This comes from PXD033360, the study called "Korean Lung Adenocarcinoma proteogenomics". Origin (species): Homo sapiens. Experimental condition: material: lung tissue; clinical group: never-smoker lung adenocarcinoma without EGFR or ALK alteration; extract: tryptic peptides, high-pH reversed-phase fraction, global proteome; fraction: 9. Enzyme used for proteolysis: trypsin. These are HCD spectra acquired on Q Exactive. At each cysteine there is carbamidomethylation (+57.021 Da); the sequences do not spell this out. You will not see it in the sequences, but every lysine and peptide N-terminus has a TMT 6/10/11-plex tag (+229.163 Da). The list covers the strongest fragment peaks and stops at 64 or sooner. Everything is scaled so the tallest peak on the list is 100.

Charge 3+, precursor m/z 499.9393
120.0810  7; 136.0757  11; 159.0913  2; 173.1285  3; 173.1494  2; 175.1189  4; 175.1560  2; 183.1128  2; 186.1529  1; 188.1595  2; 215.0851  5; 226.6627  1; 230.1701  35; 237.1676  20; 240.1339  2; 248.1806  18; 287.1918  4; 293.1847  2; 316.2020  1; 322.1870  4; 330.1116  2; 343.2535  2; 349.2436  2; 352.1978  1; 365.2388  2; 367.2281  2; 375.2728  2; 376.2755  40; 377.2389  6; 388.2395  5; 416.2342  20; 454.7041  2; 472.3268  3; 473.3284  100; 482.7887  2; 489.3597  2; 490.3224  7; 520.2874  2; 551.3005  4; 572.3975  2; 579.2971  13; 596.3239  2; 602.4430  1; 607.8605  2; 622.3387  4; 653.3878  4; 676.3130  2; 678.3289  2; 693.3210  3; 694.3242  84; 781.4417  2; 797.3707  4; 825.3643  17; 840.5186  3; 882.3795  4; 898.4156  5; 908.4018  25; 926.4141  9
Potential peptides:
  GEYDMTVPK	99%
Mods: only the fixed ones
Molecular formula: C61[13C]8H110N12[15N]2O20S
Error: +0.7 ppm
Backbone bonds with an ion: 8 of 8
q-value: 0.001
Protein's organism: Homo sapiens
Observed mass: 1496.796 Da
Order taken from the database: none
Assignments:
m/z 136.0757: imm. Y
m/z 230.1701: tag ion
m/z 237.1676: y2 2+
m/z 287.1918: b1
m/z 376.2755: y1
m/z 388.2395: a2
m/z 416.2342: b2
m/z 473.3284: y2
m/z 551.3005: a3
m/z 572.3975: y3
m/z 579.2971: b3
m/z 676.3130: b4-H2O
m/z 694.3242: b4
m/z 797.3707: a5
m/z 825.3643: b5
m/z 898.4156: a6
m/z 908.4018: b6-H2O
m/z 926.4141: b6